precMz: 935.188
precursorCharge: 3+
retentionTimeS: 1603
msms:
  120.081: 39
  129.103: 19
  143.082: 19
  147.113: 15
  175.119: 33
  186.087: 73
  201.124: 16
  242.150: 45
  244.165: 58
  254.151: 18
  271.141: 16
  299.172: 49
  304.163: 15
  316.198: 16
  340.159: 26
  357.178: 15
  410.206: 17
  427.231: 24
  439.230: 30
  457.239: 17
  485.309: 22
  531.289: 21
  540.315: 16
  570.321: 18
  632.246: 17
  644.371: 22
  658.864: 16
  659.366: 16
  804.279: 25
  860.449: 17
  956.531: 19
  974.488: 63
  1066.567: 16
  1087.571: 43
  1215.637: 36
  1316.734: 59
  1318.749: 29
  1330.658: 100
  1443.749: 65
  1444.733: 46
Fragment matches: imm F 120.081, y1-H2O 129.103, b2 143.082, y1 147.113, int(LGA) 242.150, y2 244.165, b3 271.141, b4-H2O 340.159, int(ELN) 357.178, b5-H2O 439.230, b5 457.239, y5 485.309, b6 570.321, y12^2 658.864, y12^2 isotope 659.366, y12 1316.734
Top candidate: AAQSVLISLFELNTPEFTMLLGALPK (90%)
Mods: none
Elemental formula: C130H211N29O37S
Theoretical neutral mass: 2802.5241 Da
Intensity explained: 35%
Bonds covered: 8 of 25
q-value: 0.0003
Neutral mass: 2802.542 Da
Stretches of unproven order: S4-V5, I7-T14, P15-L21, G22-L24
Probably mixed in: ANLQIDQINTDLNLER [z=2] - y1 175.119, b2 186.087, b3 299.172, y2 304.163, b4 427.231, y4 531.289, b5 540.315, y5 644.371, y7 860.449, y8 974.488, y9 1087.571, y10 1215.637, y11 1330.658, y12 1443.749

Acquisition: Sample details: strain: H9c2. Digestion was done with trypsin. Method used for fragmentation: HCD.